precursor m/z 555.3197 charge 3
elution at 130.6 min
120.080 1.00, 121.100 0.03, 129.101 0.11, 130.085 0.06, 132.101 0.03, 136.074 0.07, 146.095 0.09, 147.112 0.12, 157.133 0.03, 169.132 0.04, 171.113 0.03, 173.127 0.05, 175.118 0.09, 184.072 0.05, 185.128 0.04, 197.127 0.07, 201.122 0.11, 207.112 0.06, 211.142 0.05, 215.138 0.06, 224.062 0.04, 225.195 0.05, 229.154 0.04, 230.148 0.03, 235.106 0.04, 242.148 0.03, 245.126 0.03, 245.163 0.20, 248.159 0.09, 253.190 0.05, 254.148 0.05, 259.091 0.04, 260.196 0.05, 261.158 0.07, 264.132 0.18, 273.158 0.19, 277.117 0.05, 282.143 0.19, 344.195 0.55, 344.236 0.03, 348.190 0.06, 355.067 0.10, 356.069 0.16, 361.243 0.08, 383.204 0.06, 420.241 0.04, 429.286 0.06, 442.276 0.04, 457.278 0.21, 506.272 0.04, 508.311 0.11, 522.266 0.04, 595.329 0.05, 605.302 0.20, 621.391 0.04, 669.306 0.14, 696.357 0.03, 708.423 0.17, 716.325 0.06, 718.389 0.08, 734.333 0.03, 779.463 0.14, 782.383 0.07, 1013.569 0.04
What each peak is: imm. F 120.080 | y1-H2O 129.101 | y1-NH3 130.085 | y1 147.112 | internal-AI-CO 157.133 | internal-SI-CO 173.127 | internal-AI 185.128 | internal-LT-H2O 197.127 | internal-SI 201.122 | internal-SF-CO 207.112 | internal-IP 211.142 | internal-LT 215.138 | y2-H2O 230.148 | internal-SF 235.106 | a2 245.163 | y2 248.159 | internal-IF 261.158 | internal-PPS-H2O 264.132 | b2 273.158 | internal-PPS 282.143 | b3 344.195 | internal-SIF 348.190 | y3 361.243 | a4 429.286 | b4 457.278 | y4 508.311 | y11-H2O^2 595.329 | y5 621.391 | y6 708.423 | y7 779.463 | y9 1013.569
Matches:
1. [Delta:H(2)C(2)]-VFAIPPSFASIFLTK 90%
Mods: an acetaldehyde adduct on the N-terminus
Matched intensity: 68%
Backbone bonds with an ion: 11 of 14
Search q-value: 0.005
Observed mass: 1662.937 Da

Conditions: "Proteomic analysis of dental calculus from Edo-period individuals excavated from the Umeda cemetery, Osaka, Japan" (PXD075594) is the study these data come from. Origin (species): Homo sapiens. Proteins were proteolysed with trypsin. Instrument: Q Exactive Plus (fragmentation by HCD).